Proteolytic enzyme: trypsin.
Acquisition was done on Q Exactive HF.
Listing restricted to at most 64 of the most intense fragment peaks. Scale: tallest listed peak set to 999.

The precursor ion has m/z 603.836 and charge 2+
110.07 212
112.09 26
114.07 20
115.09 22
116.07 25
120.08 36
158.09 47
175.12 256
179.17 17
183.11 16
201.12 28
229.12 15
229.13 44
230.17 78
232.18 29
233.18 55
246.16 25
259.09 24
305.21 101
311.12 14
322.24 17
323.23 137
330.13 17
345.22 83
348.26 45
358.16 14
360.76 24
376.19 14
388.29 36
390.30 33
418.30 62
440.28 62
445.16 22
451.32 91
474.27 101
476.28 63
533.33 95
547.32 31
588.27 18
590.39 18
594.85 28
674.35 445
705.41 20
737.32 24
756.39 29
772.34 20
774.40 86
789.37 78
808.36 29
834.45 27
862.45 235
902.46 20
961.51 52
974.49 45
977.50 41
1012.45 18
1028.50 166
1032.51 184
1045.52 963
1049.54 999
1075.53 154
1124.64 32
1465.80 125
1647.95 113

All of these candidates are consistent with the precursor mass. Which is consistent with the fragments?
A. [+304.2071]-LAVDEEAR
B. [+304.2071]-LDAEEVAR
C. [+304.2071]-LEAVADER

The peptide is [+304.2071]-LDAEEVAR (B).

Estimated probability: 0.99
Labelled peaks: y6 (674.35), y1 (175.12), b5 (862.45), y4 (474.27), intact tag (305.21), b2 (533.33), y3 (345.22), y7 (789.37), b1 (418.30), b6 (961.51), y1-NH3 (158.09), y2-NH3 (229.13), a1 (390.30), a5 (834.45), Imm-R-NH3 (112.09), y2 (246.16), internal DAEE (445.16), y7-NH3 (772.34), internal AEE (330.13), internal EEV (358.16)